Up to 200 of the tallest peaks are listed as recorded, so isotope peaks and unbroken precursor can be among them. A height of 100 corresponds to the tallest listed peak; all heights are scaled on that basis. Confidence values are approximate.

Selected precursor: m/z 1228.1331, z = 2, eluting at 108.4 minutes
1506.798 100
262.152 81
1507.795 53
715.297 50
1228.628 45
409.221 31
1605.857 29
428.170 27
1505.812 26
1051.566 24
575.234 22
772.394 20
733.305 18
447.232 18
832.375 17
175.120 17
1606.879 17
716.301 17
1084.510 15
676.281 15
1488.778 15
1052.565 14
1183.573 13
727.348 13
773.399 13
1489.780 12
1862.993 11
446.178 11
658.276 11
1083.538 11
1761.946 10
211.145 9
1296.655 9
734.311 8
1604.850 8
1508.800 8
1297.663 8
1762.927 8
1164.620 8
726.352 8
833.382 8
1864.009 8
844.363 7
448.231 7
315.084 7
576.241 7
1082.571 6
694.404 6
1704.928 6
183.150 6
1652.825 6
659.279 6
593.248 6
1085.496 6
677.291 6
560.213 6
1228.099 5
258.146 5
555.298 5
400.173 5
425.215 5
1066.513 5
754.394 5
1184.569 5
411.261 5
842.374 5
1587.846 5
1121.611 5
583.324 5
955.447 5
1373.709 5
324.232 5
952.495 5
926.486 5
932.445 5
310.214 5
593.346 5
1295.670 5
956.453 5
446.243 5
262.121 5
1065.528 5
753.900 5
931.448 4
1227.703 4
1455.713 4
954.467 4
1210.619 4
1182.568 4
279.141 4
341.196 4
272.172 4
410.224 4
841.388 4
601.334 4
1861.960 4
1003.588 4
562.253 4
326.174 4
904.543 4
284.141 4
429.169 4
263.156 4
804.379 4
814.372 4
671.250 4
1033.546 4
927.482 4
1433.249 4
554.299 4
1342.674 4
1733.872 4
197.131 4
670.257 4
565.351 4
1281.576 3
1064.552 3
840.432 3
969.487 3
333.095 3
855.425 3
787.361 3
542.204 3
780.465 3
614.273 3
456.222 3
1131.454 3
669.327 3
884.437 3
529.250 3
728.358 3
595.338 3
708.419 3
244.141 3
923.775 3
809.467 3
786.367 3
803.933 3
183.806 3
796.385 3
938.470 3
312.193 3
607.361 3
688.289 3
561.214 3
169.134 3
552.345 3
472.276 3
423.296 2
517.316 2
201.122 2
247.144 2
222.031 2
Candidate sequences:
1) LPVPWPTLVTTFSYGVQC(+57.02)FSR, 0.90
Mods: carbamidomethylation on C18 | Precursor mass error: +4.5 ppm | Protein: Green fluorescent protein (GFP, P42212) | Taxon: Aequorea victoria | Stretches of unproven order: L1-P2, P4-W5, P6-G15, V16-C18
Identified fragments: 175.12 is y1 | 183.15 is a2 | 211.15 is b2 | 244.14 is y2-H2O | 262.15 is y2 | 263.16 is y2 iso1 | 310.21 is b3 | 409.22 is y3 | 410.22 is y3 iso1 | 565.35 is a5 | 593.35 is b5 | 796.39 is y6 | 1085.50 is y9-H2O

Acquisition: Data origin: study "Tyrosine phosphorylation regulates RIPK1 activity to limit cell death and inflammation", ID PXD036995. This sample is of Homo sapiens origin. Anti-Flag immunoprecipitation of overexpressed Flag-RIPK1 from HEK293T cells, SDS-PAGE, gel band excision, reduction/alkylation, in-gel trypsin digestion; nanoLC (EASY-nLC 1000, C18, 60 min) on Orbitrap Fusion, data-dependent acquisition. The digest was prepared with trypsin. Acquired on Orbitrap Fusion with HCD.